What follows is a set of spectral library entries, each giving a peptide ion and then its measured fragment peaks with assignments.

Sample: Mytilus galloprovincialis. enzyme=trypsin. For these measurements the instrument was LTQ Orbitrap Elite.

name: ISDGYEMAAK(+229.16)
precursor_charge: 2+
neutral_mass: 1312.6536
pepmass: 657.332
MZ: [102.054,110.071,136.075,141.102,167.081,173.055,173.128,183.112,183.149,185.091,188.159,193.097,199.070,200.139,201.123,203.066,204.136,211.143,216.097,221.092,230.170,233.095,248.181,253.241,253.254,257.254,257.267,259.261,260.087,261.268,265.118,270.143,290.112,291.169,293.112,298.139,308.123,313.113,315.165,316.149,318.107,319.164,330.140,330.268,333.176,336.118,350.133,359.134,376.275,377.144,395.155,423.150,447.312,508.239,518.348,543.312,620.254,630.341,649.389,705.335,760.419,778.431,941.484,998.512]
y: [5,6,83,7,4,4,10,4,9,4,5,29,4,5,9,14,13,5,21,9,51,5,4,30,71,44,34,100,36,39,6,4,7,8,12,4,5,4,7,4,4,5,7,4,11,8,5,4,52,13,17,7,63,5,69,17,6,6,52,4,12,28,4,6]
ion: ["imm(E)",null,"imm(Y)",null,null,null,"a(2)","b(2)-H2O",null,null,null,null,null,null,"b(2)",null,null,null,null,null,"cleaved tag",null,null,null,null,null,null,null,"int. SDG",null,null,null,null,null,null,"b(3)-H2O",null,null,null,"b(3)",null,null,null,null,null,"int. DGY","int. GYE",null,"y(1)",null,null,"int. SDGY","y(2)",null,"y(3)",null,null,null,"y(4)",null,"y(5)-H2O","y(5)",null,"y(7)"]
Match probability: 0.99

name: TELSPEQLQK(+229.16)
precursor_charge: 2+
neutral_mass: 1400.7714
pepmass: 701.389
MZ: [101.070,102.054,140.070,157.096,167.081,168.065,173.128,175.118,185.091,197.127,199.106,201.122,203.102,213.086,214.154,225.122,227.101,230.169,231.096,240.097,242.149,251.246,253.252,255.247,255.260,257.254,257.266,258.107,259.260,261.267,271.176,296.123,298.137,308.159,312.153,313.242,314.133,317.143,327.164,330.269,344.179,355.159,373.133,376.274,442.191,468.245,486.319,487.248,487.304,504.332,617.415,651.331,657.375,661.310,684.401,728.447,745.473,839.480,856.501,857.490,874.514,954.541,971.568,1058.597]
y: [6,6,9,11,5,6,4,8,15,8,21,8,74,4,3,6,31,56,100,5,3,39,47,60,41,36,35,6,45,32,3,4,6,3,4,4,10,4,4,3,5,38,3,70,4,4,5,8,20,74,56,5,3,4,6,18,33,3,7,4,25,4,40,6]
ion: ["imm(Q)","imm(E)",null,"int. SP-CO","int. SP-H2O",null,"int. LS-CO",null,"int. SP",null,"int. PE-CO","int. LS","a(2)","b(2)-H2O","int. QL-CO",null,"int. PE","cleaved tag","b(2)","int. EQ-H2O","int. QL",null,null,null,null,null,null,"int. EQ",null,null,null,"int. SPE-H2O",null,null,null,null,"int. SPE",null,null,null,"b(3)","int. PEQ",null,"y(1)","int. SPEQ","int. PEQL","y(2)-H2O",null,"y(2)-NH3","y(2)","y(3)",null,null,null,null,"y(4)-NH3","y(4)",null,"y(5)-H2O","y(5)-NH3","y(5)","y(6)-NH3","y(6)","y(7)"]
Match probability: 0.99

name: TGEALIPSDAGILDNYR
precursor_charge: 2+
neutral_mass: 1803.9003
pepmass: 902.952
MZ: [115.086,152.954,159.076,175.118,187.070,201.086,225.270,230.169,250.117,253.240,253.253,255.247,255.260,258.107,259.261,259.273,270.108,272.270,288.117,300.119,321.156,325.185,338.181,341.146,356.180,359.155,376.275,427.217,428.176,431.173,435.198,444.244,452.223,454.230,472.238,513.263,534.569,541.258,562.000,565.921,607.519,617.144,647.322,674.427,680.329,713.769,746.838,759.421,776.346,813.741,866.663,921.471,1036.494,1097.133,1101.250,1127.962,1220.587,1232.426,1320.028,1349.339,1350.121,1442.339,1514.606,1785.847]
y: [7,7,27,20,13,28,7,16,12,18,15,27,14,31,16,13,11,8,67,18,12,8,16,7,20,50,8,18,21,9,17,18,53,10,14,10,7,11,10,7,10,7,7,8,14,9,9,8,8,8,9,44,13,10,10,9,100,10,10,11,11,11,10,17]
ion: [null,null,"b(2)","y(1)","int. GE","int. EA",null,null,null,null,null,null,null,"int. GEA",null,null,"b(3)-H2O",null,"b(3)","int. PSD","y(2)-NH3",null,"y(2)","b(4)-H2O",null,"b(4)",null,null,"int. PSDAG",null,"y(3)-NH3","a(5)","y(3)","b(5)-H2O","b(5)",null,null,"int. PSDAGI",null,null,null,null,null,null,"y(5)",null,null,null,null,null,null,"y(8)","y(9)",null,null,null,"y(11)",null,null,null,null,null,null,null]
Match probability: 0.99

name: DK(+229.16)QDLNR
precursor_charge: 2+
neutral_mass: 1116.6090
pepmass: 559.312
MZ: [101.071,112.087,115.087,116.071,136.076,158.092,175.119,186.153,188.161,201.124,212.104,227.066,228.136,230.171,238.083,244.093,253.242,253.255,255.109,255.249,255.261,257.268,259.275,272.136,289.162,313.246,330.273,349.184,368.195,385.221,386.262,402.246,473.293,490.320,500.248,517.273,573.357,601.352,611.338,618.377,628.307,644.395,645.333,699.348,715.375,716.379,768.364,829.461,830.449,844.467,845.458,847.469,878.665,888.457,928.451,942.470,944.486,945.477,959.410,959.489,960.489,961.420,962.495,1002.592]
y: [6,9,4,8,10,12,55,5,3,7,3,5,5,46,7,10,78,100,11,95,61,80,31,24,13,4,4,5,5,6,4,56,34,4,4,8,4,21,3,3,5,4,4,7,4,72,6,5,6,6,7,16,3,9,3,19,6,23,4,18,50,4,63,10]
ion: ["imm(Q)","imm(R-NH3)",null,null,null,"y(1)-NH3","y(1)",null,null,null,null,null,null,"cleaved tag",null,null,null,null,null,null,null,null,null,"y(2)-NH3","y(2)",null,null,null,null,"y(3)-NH3",null,"y(3)","b(2)",null,"y(4)-NH3","y(4)","a(3)","b(3)",null,null,"y(5)-NH3",null,"y(5)","b(4)-NH3",null,"b(4)",null,"b(5)",null,null,null,null,null,null,null,null,null,null,null,null,null,null,null,"y(6)"]
Match probability: 0.99

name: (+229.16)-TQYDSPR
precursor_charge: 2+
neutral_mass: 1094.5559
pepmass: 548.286
MZ: [101.071,109.076,112.087,115.086,116.070,119.060,120.081,136.076,136.087,140.082,147.055,157.097,175.119,185.092,188.160,202.083,212.139,230.113,230.150,230.170,247.108,253.242,253.254,254.114,255.145,257.255,257.268,259.262,261.269,272.172,283.141,290.146,303.223,315.177,324.168,329.193,331.218,342.178,351.312,359.204,365.147,376.274,389.146,431.281,459.277,474.230,594.346,605.314,622.340,637.293,665.383,737.368,765.354,796.404,824.397,843.359,866.401,893.412,907.419,919.427,920.409,931.397,937.437,939.468]
y: [1,8,2,2,2,2,3,10,20,2,7,2,19,2,4,3,2,2,2,15,1,5,7,2,19,11,31,100,12,8,2,2,5,6,2,4,6,4,5,23,1,2,1,2,12,2,2,1,4,3,2,26,2,5,3,2,4,2,1,2,4,3,30,3]
ion: ["imm(Q)",null,"imm(R-NH3)",null,null,null,null,"imm(Y)",null,null,null,null,"y(1)",null,null,null,null,null,null,"cleaved tag",null,null,null,null,"y(2)-NH3",null,null,null,null,"y(2)",null,null,"a(1)",null,null,null,"b(1)","y(3)-NH3",null,"y(3)",null,null,null,"a(2)","b(2)","y(4)","a(3)","b(3)-NH3","b(3)","y(5)",null,"b(4)","y(6)","a(5)","b(5)",null,null,null,null,null,null,null,null,null]
Match probability: 0.99